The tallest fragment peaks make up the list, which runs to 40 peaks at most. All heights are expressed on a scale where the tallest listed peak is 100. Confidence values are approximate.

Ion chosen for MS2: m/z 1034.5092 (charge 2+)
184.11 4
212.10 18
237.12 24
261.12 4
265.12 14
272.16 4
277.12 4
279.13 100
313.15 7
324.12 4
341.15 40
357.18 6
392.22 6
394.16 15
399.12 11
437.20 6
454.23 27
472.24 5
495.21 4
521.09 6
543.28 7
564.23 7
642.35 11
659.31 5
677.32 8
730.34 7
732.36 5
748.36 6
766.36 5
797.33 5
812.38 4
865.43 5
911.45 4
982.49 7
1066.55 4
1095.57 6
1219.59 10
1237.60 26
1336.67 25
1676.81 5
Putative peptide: TYETSIAVDKEVPNELPY - 0.99
Modified residues: none
Formula: C93H142N20O33
Calculated monoisotopic mass: 2067.0048 Da
Precursor mass error: -0.5 ppm
Explained intensity: 79%
Backbone bonds with an ion: 9 of 17
Protein: Histone deacetylase 1 (hda-1, O17695)
Protein's organism: Caenorhabditis elegans
Measured neutral mass: 2067.004 Da
Annotated peaks:
279.13  y2
341.15  internal PNE
454.23  internal PNEL
1237.60  b11
1336.67  b12
237.12  a2
212.10  internal PN
394.16  b3
265.12  b2
1219.59  b11-18
677.32  b6-18
564.23  b5-18
748.36  b7-18
392.22  y3
357.18  internal NEL
865.43  b8
732.36  y6
472.24  internal VDKE
1676.81  b15
766.36  b7
184.11  internal PN-28
272.16  internal SIA
495.21  b4
261.12  y2-18

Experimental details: Sample origin: Caenorhabditis elegans. Sample details: strain: syp-4::ha(ie29); gfp::cosa-1(meIs8); genotype: HA-tagged SYP-4, GFP-tagged COSA-1; material: meiotic nuclei from germline; time: young adult (48 hours after L1); medium: peptone-enriched nematode growth medium with E. coli OP50; treatment: bait: anti-HA antibody (SYP-4::HA); extract: anti-HA immunoprecipitation, in-gel digestion. Proteolysis was carried out with chymotrypsin.